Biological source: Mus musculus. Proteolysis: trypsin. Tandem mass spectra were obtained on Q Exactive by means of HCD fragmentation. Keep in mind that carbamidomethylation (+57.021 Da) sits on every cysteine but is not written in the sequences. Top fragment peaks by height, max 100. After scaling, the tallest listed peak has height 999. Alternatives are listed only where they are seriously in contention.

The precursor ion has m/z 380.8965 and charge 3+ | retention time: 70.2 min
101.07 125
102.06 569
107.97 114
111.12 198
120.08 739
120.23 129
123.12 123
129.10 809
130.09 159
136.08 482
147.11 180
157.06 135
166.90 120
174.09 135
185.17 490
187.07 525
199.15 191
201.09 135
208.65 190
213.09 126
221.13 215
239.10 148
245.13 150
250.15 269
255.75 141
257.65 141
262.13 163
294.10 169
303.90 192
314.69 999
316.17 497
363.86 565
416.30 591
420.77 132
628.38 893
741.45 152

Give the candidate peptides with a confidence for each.
NSVVIPDLRK, 0.99

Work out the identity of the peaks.
y1-H2O	129.10
y1-NH3	130.09
y1	147.11
a2	174.09
y3²⁺	208.65
y4-NH3²⁺	257.65
y5²⁺	314.69
y3	416.30
y7²⁺	420.77
y5	628.38
y6	741.45

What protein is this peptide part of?
Roundabout homolog 1 (Robo1, O89026), residues 695 to 704.